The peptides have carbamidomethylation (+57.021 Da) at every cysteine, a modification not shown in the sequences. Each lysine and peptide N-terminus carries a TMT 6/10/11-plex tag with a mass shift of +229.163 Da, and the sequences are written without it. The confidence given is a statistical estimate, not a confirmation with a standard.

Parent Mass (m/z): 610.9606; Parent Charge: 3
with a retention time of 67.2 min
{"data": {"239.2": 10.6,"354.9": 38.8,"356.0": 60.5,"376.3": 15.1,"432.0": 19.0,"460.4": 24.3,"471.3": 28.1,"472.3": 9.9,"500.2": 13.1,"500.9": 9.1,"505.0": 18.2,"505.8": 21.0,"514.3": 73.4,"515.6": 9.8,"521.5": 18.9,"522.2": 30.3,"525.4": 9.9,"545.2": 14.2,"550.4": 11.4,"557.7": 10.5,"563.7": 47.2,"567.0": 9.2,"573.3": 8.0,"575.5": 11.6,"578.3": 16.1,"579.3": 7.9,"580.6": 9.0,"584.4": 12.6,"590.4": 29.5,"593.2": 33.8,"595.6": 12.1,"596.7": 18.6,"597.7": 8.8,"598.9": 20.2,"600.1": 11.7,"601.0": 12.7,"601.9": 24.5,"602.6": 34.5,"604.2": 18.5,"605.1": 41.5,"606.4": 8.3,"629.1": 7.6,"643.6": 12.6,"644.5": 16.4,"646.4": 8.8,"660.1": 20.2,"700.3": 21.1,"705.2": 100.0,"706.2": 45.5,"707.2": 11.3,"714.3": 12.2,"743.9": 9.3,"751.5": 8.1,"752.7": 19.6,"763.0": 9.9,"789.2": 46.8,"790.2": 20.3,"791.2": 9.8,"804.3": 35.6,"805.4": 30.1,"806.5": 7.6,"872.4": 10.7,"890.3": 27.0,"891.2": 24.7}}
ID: DVSEETHVCLPCR
Est. probability: 0.99
Modified residues: only the fixed ones; Molecular formula: C72[13C]4H124N21[15N]O26S2; Calculated mass: 1829.8603 Da; Precursor mass error: -0.2 ppm; Bond coverage: 8 of 12; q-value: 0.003; From protein: Metabotropic glycine receptor (Gpr158, Q8C419); Location: 384-396; Taxon: Mus musculus
Assigned peaks: y3 432.0, y4 545.2, y5 705.2, y6 804.3, y7++ 471.3, y8++ 522.2, y12++ 743.9, b4 660.1, b5 789.2, b6 890.3, b7++ 514.3, b8++ 563.7, b9++ 643.6, b10++ 700.3, precursor-H2O+++ 605.1, y5 isotope 706.2, b5 isotope 790.2

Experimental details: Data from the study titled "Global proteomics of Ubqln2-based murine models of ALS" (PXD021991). Organisms in this study: Homo sapiens and Mus musculus. Enzyme used for proteolysis: trypsin. Fragmentation used: CID. Low-resolution MS/MS; allow 0.5 m/z on fragment masses.